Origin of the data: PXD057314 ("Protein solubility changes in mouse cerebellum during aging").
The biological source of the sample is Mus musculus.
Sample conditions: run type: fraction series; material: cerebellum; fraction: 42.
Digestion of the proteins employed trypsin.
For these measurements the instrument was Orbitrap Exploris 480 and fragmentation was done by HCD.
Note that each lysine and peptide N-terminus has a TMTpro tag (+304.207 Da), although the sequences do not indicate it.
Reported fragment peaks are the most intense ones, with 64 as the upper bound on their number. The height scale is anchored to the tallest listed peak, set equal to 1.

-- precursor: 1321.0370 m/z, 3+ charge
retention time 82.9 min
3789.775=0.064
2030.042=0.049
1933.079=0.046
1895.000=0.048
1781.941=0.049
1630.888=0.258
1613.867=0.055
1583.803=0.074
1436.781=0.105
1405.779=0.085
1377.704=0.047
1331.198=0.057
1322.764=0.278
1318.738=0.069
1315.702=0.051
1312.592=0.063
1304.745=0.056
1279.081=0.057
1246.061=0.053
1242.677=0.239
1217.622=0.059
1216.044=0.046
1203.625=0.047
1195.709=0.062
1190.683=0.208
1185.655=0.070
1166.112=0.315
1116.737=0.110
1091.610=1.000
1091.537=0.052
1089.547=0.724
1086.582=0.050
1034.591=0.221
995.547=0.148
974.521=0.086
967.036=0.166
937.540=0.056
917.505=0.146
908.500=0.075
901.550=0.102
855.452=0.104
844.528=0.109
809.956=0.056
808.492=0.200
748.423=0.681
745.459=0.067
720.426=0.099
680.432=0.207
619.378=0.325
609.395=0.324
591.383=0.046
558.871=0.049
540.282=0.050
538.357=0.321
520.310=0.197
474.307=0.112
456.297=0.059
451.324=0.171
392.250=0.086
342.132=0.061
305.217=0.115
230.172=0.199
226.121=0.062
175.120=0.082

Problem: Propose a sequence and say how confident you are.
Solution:
1. SQVEPEDPKSQVGPEDPQSQVGPEQAASK (99%)

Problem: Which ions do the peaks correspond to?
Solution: int PQ 226.12, cleaved tag 305.22, int PED 342.13, b1 392.25, y1 451.32, b2 520.31, y2 538.36, int PQSQV 540.28, a3 591.38, y3 609.40, b3 619.38, y4 680.43, a4 720.43, int PKSQ 745.46, b4 748.42, y5 808.49, b9^2 809.96, int PKSQV 844.53, int PKSQVG 901.55, b11-H2O^2 908.50, b11^2 917.51, y6 937.54, b12^2 967.04, b6 974.52, b13^2 995.55, y7 1034.59, b7 1089.55, y8 1091.61, b16^2 1166.11, y9 1190.68, y10 1318.74, b20-NH3^2 1377.70, y11 1405.78, y22^2 1436.78, y13-NH3 1613.87, y13 1630.89, b12 1933.08

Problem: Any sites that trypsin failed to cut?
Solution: The number of missed sites is 1: after K9.

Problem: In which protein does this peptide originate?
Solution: Opioid growth factor receptor (Ogfr, Q99PG2), residues 572 to 600.

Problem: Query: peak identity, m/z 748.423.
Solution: At m/z 748.423 the ion is b4, which denotes the first 4 residues (SQVE), charge 1+.

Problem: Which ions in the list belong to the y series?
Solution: y1, y2, y3, y4, y5, y6, y7, y8, y9, y10, y11, y13 and y22.